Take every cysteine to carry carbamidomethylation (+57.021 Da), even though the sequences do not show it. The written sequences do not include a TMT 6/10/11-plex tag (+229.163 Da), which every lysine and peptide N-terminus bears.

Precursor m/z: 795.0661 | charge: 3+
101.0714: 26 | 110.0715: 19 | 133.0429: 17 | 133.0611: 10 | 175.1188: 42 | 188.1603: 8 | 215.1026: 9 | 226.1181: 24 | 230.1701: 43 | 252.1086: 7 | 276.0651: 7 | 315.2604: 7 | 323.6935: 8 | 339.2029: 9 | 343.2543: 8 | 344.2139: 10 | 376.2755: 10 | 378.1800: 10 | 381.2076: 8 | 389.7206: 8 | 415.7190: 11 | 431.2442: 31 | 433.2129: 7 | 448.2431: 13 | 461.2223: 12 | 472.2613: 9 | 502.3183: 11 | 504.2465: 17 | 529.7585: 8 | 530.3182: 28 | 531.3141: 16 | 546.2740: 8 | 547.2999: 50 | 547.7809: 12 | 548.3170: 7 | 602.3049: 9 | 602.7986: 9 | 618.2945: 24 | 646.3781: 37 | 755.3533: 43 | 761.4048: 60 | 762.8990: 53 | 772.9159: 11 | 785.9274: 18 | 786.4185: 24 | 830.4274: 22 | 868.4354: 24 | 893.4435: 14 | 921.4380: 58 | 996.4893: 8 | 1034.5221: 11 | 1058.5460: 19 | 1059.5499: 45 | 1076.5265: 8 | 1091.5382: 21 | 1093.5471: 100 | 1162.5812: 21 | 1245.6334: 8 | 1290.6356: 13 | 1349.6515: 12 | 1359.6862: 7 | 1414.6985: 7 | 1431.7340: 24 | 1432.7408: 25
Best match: SMVVDCIGAQPQLHNAGSNR
Certainty: very strong
Modified residues: only the fixed ones
Formula: C95[13C]4H164N31[15N]O32S2
Calculated monoisotopic mass: 2382.1735 Da
Precursor mass error: +1.2 ppm
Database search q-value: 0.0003
Protein match: Chromosome 17 open reading frame 75 (C17orf75, A0A8V1AMY3)
Protein positions: 281-300
Organism: Gallus gallus
Precursor neutral mass: 2382.176 Da
Ion assignments:
1093.5471 → y10
761.4048 → b5
921.4380 → b6
755.3533 → y7
230.1701 → intact tag
175.1188 → y1
646.3781 → b4
101.0714 → imm. Q
618.2945 → y6
226.1181 → int(QP)
868.4354 → y8
1091.5382 → b8
1162.5812 → b9
110.0715 → imm. H
504.2465 → y5
133.0429 → imm. C(cam)
893.4435 → a6
1290.6356 → b10
448.2431 → b2
1349.6515 → y13
1034.5221 → b7
378.1800 → y7++
602.3049 → y11-H2O++
602.7986 → y11-NH3++
215.1026 → int(VD)
339.2029 → int(PQL)
1076.5265 → y10-NH3
996.4893 → y9
433.2129 → y4
252.1086 → int(HN)
276.0651 → int(DC)

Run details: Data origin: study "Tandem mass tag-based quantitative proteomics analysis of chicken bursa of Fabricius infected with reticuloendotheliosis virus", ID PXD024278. Sample origin: Gallus gallus. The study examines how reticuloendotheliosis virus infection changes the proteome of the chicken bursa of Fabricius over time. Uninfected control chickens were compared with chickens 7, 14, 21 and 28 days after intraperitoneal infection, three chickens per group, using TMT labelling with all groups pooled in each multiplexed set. Conditions of this sample: strain: specific-pathogen-free chicken; material: bursa of Fabricius; fraction: 8. enzyme=trypsin. Mass spectrometer Q Exactive Plus, fragmentation HCD.